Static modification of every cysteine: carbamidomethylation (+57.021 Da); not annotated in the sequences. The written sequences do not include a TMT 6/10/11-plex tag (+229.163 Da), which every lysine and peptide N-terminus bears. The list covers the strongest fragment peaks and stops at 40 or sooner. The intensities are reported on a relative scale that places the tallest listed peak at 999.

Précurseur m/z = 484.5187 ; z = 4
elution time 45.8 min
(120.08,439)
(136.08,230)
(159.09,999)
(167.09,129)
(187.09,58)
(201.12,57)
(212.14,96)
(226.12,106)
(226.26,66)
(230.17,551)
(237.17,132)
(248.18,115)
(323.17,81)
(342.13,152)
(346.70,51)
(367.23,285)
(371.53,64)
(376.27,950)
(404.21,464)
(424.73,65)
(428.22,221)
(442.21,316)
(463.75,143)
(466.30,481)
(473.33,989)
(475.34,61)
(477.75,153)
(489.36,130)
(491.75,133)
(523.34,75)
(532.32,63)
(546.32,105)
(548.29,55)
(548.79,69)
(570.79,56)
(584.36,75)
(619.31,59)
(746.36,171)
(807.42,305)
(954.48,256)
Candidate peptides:
- HVPEDFWPPQPK	0.99
PTMs: only the fixed ones
Monoisotopic mass: 1934.0456 Da
Error: +0.0 ppm
Matched intensity: 73%
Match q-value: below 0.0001
Species: Homo sapiens
Matched peaks:
imm. W	159.09
y2	473.33
y1	376.27
whole tag	230.17
b2	466.30
b5^2+	404.21
imm. F	120.08
b5	807.42
b1	367.23
b6	954.48
b6^2+	477.75
int PED	342.13
y2^2+	237.17
int PQ	226.12
int PPQ	323.17
y3-NH3	584.36
b8^2+	619.31
b7^2+	570.79
b4^2+	346.70

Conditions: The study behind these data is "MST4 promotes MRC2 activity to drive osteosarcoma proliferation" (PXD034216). The biological source of the sample is Homo sapiens. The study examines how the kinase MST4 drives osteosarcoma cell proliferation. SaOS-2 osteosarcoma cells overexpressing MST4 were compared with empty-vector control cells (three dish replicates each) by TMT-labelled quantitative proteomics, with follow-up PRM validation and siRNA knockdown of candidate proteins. The sample: strain: SaOS-2; material: osteosarcoma cells; tmt mix: MST4 overexpression and empty vector control, three replicates each. Protein cleavage by trypsin. Instrument: Orbitrap Fusion, HCD.